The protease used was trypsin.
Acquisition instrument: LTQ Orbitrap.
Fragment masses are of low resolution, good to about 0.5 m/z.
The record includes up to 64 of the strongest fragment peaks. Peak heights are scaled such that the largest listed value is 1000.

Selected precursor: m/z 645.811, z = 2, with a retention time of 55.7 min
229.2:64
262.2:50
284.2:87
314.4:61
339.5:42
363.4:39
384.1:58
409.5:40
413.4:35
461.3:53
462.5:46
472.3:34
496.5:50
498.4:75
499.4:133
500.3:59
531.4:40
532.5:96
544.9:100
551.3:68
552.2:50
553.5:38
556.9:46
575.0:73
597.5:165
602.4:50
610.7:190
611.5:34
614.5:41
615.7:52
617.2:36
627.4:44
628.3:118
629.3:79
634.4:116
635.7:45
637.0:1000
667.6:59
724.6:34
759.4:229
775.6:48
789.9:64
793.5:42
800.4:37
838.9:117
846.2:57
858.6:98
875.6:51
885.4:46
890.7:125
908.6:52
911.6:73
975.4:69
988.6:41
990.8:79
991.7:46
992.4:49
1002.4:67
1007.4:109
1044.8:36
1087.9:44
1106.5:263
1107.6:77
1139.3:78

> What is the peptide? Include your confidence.
ALDTMNFDVMK[Label:13C(6)]
Assignment confidence: 99%
Lower-ranked matches: none close

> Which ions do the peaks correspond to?
y2 +MK[Label:13C(6)] 284.2, y4 +DV 498.4, y6 +NF 759.4, y7 +M 890.7, y9 +DT 1106.5, y10++ +L 610.7, b5 532.5, b7 +NF 793.5, b8 +D 908.6, b9 +V 1007.4, y5-H2O 627.4, y9-H2O++ 544.9, b6-H2O or y5-NH3 628.3, precursor-H2O++ 637.0, y9 isotope 1107.6

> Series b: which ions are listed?
b5, b7, b8 and b9.

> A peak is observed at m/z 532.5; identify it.
The ion b5 gives the peak at m/z 532.5; it corresponds to the first 5 residues (ALDTM), charge 1+.